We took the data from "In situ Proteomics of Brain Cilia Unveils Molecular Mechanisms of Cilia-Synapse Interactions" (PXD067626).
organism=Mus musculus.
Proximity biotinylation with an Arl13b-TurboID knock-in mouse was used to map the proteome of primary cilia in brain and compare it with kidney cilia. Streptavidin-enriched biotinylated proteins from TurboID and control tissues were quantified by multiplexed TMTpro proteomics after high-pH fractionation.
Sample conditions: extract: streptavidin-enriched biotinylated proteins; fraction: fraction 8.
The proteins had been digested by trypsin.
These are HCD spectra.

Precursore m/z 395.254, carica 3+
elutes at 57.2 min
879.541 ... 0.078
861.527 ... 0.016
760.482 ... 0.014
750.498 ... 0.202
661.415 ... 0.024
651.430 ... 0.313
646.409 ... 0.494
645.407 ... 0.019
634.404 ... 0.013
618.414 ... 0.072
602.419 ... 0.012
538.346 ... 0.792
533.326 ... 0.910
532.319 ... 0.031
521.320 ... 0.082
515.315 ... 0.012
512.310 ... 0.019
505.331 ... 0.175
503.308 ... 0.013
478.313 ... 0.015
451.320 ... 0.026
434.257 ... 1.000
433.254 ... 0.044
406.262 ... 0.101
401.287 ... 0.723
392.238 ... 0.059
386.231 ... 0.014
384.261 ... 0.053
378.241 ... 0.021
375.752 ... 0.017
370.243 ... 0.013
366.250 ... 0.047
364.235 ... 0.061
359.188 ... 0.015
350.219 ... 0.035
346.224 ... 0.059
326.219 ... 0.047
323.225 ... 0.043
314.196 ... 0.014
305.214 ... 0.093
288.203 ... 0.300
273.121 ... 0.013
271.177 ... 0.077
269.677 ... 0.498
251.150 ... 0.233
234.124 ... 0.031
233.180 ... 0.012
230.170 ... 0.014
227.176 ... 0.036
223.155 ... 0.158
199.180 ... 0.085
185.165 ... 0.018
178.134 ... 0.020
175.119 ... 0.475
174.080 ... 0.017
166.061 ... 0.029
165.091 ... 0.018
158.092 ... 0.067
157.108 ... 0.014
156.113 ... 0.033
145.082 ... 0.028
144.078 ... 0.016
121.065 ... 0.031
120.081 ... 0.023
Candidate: [TMTpro]-EVLHLLR
Reliability: 99%
Elemental formula: C48[13C]7H95N13[15N]2O13
Backbone bonds with an ion: 6 of 6
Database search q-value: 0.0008
Neutral mass: 1182.740 Da
Order not shown by the fragments: none
Fragment annotation: 157.11: y1-H2O, 158.09: y1-NH3, 175.12: y1, 199.18: int. LL-CO, 223.16: int. LH-CO, 227.18: int. LL, 251.15: int. LH, 269.68: y4++, 271.18: y2-NH3, 288.20: y2, 305.21: cleaved tag, 326.22: y5++, 350.22: int. VLH, 364.24: int. LHL, 375.75: y6++, 384.26: y3-NH3, 392.24: b4++, 401.29: y3, 406.26: a1, 434.26: b1, 515.32: b2-H2O, 521.32: y4-NH3, 533.33: b2, 538.35: y4, 618.41: a3, 634.40: y5-NH3, 646.41: b3, 651.43: y5, 750.50: y6